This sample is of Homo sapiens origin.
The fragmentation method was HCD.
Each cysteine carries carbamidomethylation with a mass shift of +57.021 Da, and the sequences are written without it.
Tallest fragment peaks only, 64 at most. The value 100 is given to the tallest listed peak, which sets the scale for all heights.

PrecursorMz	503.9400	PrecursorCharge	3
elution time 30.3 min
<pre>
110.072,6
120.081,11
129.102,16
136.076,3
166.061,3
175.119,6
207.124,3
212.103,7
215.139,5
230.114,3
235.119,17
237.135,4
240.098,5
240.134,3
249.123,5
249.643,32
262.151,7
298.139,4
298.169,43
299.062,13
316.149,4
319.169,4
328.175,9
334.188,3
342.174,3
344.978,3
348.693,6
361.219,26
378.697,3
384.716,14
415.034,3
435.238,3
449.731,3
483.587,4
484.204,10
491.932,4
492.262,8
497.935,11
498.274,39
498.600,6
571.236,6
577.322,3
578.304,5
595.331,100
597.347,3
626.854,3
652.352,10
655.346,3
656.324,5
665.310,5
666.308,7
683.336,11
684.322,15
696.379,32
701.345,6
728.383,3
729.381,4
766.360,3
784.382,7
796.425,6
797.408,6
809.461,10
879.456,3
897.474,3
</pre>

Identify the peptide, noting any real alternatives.
QEKDSLITPHVSR (very high)

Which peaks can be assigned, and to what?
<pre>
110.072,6 [imm H]
120.081,11 [n/a]
129.102,16 [n/a]
136.076,3 [n/a]
166.061,3 [n/a]
175.119,6 [y1]
207.124,3 [internal-PH-CO]
212.103,7 [n/a]
215.139,5 [internal-IT]
230.114,3 [a2]
235.119,17 [internal-PH]
237.135,4 [internal-HV]
240.098,5 [b2-H2O]
240.134,3 [n/a]
249.123,5 [n/a]
249.643,32 [y4 2+]
262.151,7 [y2]
298.139,4 [internal-DSL-H2O]
298.169,43 [y5 2+]
299.062,13 [n/a]
316.149,4 [internal-DSL]
319.169,4 [n/a]
328.175,9 [n/a]
334.188,3 [internal-PHV]
342.174,3 [b6-H2O 2+]
344.978,3 [n/a]
348.693,6 [y6 2+]
361.219,26 [y3]
378.697,3 [n/a]
384.716,14 [n/a]
415.034,3 [n/a]
435.238,3 [internal-TPHV]
449.731,3 [b8-NH3 2+]
483.587,4 [n/a]
484.204,10 [b4-NH3]
491.932,4 [n/a]
492.262,8 [n/a]
497.935,11 [precursor-H2O 3+]
498.274,39 [y4]
498.600,6 [n/a]
571.236,6 [b5-NH3]
577.322,3 [y5-H2O]
578.304,5 [y5-NH3]
595.331,100 [y5]
597.347,3 [n/a]
626.854,3 [y11 2+]
652.352,10 [n/a]
655.346,3 [n/a]
656.324,5 [n/a]
665.310,5 [n/a]
666.308,7 [n/a]
683.336,11 [b6-H2O]
684.322,15 [b6-NH3]
696.379,32 [y6]
701.345,6 [b6]
728.383,3 [n/a]
729.381,4 [n/a]
766.360,3 [n/a]
784.382,7 [n/a]
796.425,6 [b7-H2O]
797.408,6 [b7-NH3]
809.461,10 [y7]
879.456,3 [n/a]
897.474,3 [b8-H2O]
</pre>

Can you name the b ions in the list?
b6.

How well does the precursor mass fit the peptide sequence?
With a calculated m/z of 503.9388, the error comes to +2.3 ppm.